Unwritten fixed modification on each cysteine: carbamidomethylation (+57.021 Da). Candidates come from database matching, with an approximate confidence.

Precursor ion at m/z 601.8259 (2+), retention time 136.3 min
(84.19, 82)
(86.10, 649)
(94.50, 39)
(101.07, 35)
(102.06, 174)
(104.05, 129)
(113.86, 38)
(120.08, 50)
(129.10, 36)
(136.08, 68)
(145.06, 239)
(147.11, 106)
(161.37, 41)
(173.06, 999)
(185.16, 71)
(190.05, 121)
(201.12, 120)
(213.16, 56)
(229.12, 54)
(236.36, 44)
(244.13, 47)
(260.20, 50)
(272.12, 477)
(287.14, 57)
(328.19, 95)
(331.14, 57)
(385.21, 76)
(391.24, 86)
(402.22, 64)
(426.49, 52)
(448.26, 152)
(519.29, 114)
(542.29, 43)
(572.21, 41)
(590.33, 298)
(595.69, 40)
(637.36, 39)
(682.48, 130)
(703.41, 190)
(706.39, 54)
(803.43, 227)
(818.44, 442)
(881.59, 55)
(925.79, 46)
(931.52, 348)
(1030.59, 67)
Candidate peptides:
- [Carbamyl]-EVLDIAAGMIK (90%)
Theoretical neutral mass: 1201.6377 Da | Precursor mass error: -0.3 ppm | Backbone bonds with an ion: 10 of 10 | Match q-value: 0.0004 | Precursor neutral mass: 1201.637 Da
Annotated peaks: imm(L/I) (86.10) | imm(E) (102.06) | imm(M) (104.05) | y1-H2O (129.10) | a1 (145.06) | y1 (147.11) | b1 (173.06) | int(LD-CO) (201.12) | int(LD) (229.12) | a2 (244.13) | y2 (260.20) | b2 (272.12) | int(VLD) (328.19) | int(AAGM) (331.14) | b3 (385.21) | y3 (391.24) | y4 (448.26) | y5 (519.29) | y6 (590.33) | y7 (703.41) | y8 (818.44) | y9 (931.52) | y10 (1030.59)

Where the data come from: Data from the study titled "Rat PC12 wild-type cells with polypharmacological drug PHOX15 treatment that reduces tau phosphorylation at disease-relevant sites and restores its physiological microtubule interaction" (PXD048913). The sample comes from Rattus norvegicus. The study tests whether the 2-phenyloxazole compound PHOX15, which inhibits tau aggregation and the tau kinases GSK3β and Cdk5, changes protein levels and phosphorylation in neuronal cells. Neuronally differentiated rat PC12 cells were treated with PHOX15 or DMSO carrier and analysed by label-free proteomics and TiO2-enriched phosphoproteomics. Digestion of the proteins employed trypsin. Tandem mass spectra were obtained on Q Exactive.